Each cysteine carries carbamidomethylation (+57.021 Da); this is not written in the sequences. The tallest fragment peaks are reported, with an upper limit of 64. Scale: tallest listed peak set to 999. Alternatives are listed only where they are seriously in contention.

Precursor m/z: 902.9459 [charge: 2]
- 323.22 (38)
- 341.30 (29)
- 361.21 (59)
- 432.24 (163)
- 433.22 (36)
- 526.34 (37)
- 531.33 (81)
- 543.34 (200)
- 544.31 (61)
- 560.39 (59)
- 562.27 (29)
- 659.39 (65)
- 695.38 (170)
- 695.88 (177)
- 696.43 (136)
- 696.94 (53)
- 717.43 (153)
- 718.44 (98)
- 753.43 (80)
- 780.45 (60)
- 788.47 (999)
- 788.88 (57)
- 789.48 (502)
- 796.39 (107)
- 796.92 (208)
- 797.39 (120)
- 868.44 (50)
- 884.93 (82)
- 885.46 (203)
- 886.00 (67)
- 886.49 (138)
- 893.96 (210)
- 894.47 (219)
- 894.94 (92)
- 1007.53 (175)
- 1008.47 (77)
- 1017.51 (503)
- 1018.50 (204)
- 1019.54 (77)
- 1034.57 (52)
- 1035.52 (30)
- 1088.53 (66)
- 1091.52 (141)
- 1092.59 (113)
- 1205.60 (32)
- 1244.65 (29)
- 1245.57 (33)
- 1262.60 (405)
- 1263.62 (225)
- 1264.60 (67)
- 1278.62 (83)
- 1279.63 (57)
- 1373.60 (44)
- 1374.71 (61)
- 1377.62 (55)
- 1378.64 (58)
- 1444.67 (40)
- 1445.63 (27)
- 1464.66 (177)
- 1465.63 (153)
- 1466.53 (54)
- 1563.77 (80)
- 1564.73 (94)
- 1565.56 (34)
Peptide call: KIVSDGNGMN(+0.98)AWVAWR
Confidence: confident
Other candidates: none
Modifications: deamidation on N10
Explained intensity: 61%
Bonds covered: 12 of 15
Protein match: Lysozyme C (LYZ, P00698)
Location: 115-130
Taxon: Gallus gallus
Peak assignments: 323.22 (b3-H2O), 341.30 (b3), 361.21 (y2), 432.24 (y3), 433.22 (y3 iso1), 526.34 (b5-NH3), 531.33 (y4), 543.34 (b5), 544.31 (b5 iso1), 717.43 (y5), 753.43 (b8-H2O), 788.47 (y6), 885.46 (b9-NH3 or y7-H2O), 893.96 (precursor-H2O++), 1017.51 (b10), 1018.50 (b10 iso1), 1034.57 (y8), 1035.52 (y8 iso1), 1088.53 (b11), 1091.52 (y9), 1092.59 (y9 iso1), 1205.60 (y10), 1244.65 (y11-H2O), 1245.57 (y11-NH3), 1262.60 (y11), 1263.62 (y11 iso1), 1373.60 (b13), 1377.62 (y12), 1378.64 (y12 iso1), 1444.67 (b14), 1445.63 (b14 iso1), 1464.66 (y13), 1465.63 (y13 iso1), 1563.77 (y14), 1564.73 (y14 iso1)

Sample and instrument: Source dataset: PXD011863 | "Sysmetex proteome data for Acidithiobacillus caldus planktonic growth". The sample derives from Acidithiobacillus caldus. The sample: material: planktonic cells. The peptides come from proteins digested with trypsin. The experiment used LTQ Orbitrap Elite as its mass spectrometer. Low-resolution MS/MS; allow 0.5 m/z on fragment masses.